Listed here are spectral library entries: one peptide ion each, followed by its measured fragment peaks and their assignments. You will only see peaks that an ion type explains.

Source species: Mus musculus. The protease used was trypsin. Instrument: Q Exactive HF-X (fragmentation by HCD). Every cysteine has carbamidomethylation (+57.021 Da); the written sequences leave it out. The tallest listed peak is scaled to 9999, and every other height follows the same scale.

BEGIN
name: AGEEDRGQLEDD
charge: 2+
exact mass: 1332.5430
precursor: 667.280
{101.071, 2050} [a2+]
{102.056, 5330} [imm(E)]
{129.066, 4028} [b2+]
{134.045, 6162} [y1+]
{231.061, 2305} [y2-H2O+]
{240.097, 1550} [b3-H2O+]
{249.072, 9999} [y2+]
{258.109, 2563} [b3+]
{358.162, 2134} [int. LED]
{360.105, 1976} [y3-H2O+]
{422.180, 1942} [b8++]
{815.371, 1300} [a8+]
{843.358, 9181} [b8+]
{928.446, 3078} [a9+]
{947.418, 1435} [y8+]
{956.445, 8162} [b9+]
{1085.487, 7775} [b10+]
END
Assignment confidence: 99%

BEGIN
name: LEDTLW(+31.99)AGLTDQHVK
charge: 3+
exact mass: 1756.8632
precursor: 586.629
{102.055, 2988} [imm(E)]
{110.072, 3862} [imm(H)]
{129.102, 6264} [y1-H2O+]
{130.087, 1527} [y1-NH3+]
{147.113, 3139} [y1+]
{215.139, 9999} [a2+]
{243.134, 5283} [b2+]
{246.182, 1639} [y2+]
{358.160, 1345} [b3+]
{383.241, 1240} [y3+]
{441.200, 1272} [b4-H2O+]
{511.301, 1383} [y4+]
{626.324, 1033} [y5+]
{727.374, 5576} [y6+]
{758.376, 1037} [y13++]
{897.479, 5057} [y8+]
{968.516, 3853} [y9+]
{1186.584, 1445} [y10+]
END
Assignment confidence: 90%

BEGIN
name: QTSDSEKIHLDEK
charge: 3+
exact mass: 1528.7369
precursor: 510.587
{101.071, 1100} [a1+]
{102.055, 1461} [imm(E)]
{110.072, 1845} [imm(H)]
{129.102, 9999} [y1-H2O+]
{130.087, 2106} [y1-NH3+]
{147.113, 3855} [y1+]
{212.103, 1211} [b2-H2O+]
{258.145, 5782} [y2-H2O+]
{276.156, 5306} [y2+]
{391.183, 1117} [y3+]
{504.268, 1913} [y4+]
{504.584, 4586} [precursor-H2O+++]
{504.914, 5989} [precursor-NH3+++]
{549.793, 2419} [y9++]
{607.310, 986} [y10++]
{618.797, 3505} [b11-H2O++]
{619.292, 4536} [b11-NH3++]
{641.326, 2423} [y5+]
{650.821, 2498} [y11++]
{754.411, 1153} [y6+]
END
Assignment confidence: 99%